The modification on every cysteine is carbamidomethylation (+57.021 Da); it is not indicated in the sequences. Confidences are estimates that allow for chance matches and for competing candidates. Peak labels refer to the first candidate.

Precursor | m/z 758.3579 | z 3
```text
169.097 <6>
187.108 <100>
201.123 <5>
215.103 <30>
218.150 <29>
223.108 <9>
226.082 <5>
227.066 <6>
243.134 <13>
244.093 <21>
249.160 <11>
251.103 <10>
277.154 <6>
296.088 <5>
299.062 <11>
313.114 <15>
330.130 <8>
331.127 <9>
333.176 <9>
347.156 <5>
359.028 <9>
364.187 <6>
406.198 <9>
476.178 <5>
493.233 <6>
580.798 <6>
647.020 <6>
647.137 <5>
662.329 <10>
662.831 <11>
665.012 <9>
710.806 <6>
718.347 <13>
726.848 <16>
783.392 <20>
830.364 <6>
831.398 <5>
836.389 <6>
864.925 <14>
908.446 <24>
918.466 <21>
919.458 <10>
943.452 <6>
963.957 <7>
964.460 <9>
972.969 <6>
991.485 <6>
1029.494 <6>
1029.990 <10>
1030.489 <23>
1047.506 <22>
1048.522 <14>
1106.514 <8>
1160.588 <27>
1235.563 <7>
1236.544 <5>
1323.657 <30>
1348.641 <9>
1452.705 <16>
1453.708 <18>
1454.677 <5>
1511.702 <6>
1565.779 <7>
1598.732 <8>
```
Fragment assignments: a2 at 187.108, y11 at 1323.657, b2 at 215.103, y2 at 218.150, y10 at 1160.588, y15 2+ at 908.446, y9-NH3 at 1030.489, y9 at 1047.506, y8 at 918.466, internal DQ at 244.093, y13 2+ at 783.392, y12 isotope at 1453.708, y12 2+ at 726.848, y12 at 1452.705, internal DQS-H2O at 313.114, y14 2+ at 864.925, y6 at 718.347, internal LE at 243.134, y11 2+ isotope at 662.831, internal YL-CO at 249.160, y17 2+ at 1029.990, y11 2+ at 662.329, internal SY at 251.103, y16-NH3 2+ isotope at 964.460, internal YLE at 406.198, y3 at 333.176, internal DQS at 331.127, internal SY-CO at 223.108, b3 at 330.130, y13 at 1565.779, y16-NH3 2+ at 963.957, y10 2+ at 580.798, y9-H2O at 1029.494, internal YL at 277.154, internal SYL at 364.187, y2-NH3 at 201.123
Proposed sequence: DVDQSYLEYLESLRNDDAK 0.99
PTMs: none | Elemental formula: C97H149N25O38 | Theoretical neutral mass: 2272.0495 Da | Precursor error: +1.0 ppm | Intensity explained: 76% | Bond coverage: 13 of 18 | Neutral mass: 2272.052 Da | Residues the ladder does not order: D1-V2, S12-L13, R14-D16, A18-K19

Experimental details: Digestion protease: trypsin. Tandem mass spectra were obtained on Q Exactive HF by means of HCD fragmentation.